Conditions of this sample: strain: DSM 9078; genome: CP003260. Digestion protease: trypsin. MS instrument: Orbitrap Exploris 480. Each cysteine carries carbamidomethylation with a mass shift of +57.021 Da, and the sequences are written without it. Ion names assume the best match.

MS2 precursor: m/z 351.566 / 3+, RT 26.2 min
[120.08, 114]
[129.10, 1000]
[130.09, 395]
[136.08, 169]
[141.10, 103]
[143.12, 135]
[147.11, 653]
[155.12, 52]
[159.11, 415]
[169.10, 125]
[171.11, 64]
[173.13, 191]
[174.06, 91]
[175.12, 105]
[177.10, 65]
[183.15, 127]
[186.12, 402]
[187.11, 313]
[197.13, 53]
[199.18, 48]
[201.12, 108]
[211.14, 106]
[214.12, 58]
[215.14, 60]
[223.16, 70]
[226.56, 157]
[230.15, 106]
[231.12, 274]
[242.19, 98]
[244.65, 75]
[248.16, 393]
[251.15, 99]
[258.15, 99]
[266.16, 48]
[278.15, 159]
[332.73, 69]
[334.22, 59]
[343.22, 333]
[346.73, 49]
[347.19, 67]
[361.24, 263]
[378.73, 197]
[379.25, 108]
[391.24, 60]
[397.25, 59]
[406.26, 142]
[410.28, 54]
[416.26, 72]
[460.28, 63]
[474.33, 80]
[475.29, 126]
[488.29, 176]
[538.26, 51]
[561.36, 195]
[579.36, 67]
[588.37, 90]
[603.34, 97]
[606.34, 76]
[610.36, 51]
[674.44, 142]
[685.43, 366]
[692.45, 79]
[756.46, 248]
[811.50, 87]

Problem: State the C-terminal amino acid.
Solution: Lysine, i.e. K.

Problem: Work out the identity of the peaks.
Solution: 147.11 [y1 +K]; 248.16 [y2 +T]; 361.24 [y3 +L]; 474.33 [y4 +L]; 561.36 [y5 +S]; 674.44 [y6 +L]; 811.50 [y7 +H]; 406.26 [y7++]; 242.19 [b2 +LK]; 379.25 [b3 +H]; 579.36 [b5 +LS]; 692.45 [b6 +L]; 346.73 [b6++]; 129.10 [y1-H2O]; 130.09 [y1-NH3]; 230.15 [y2-H2O]; 397.25 [y7-H2O++]

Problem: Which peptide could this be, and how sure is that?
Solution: LKHLSLLTK [99%]

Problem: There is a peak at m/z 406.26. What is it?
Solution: The ion observed at m/z 406.26 is y7++. It represents the last 7 residues (HLSLLTK), charge 2+.

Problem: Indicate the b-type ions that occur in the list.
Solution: b2, b3, b5 and b6.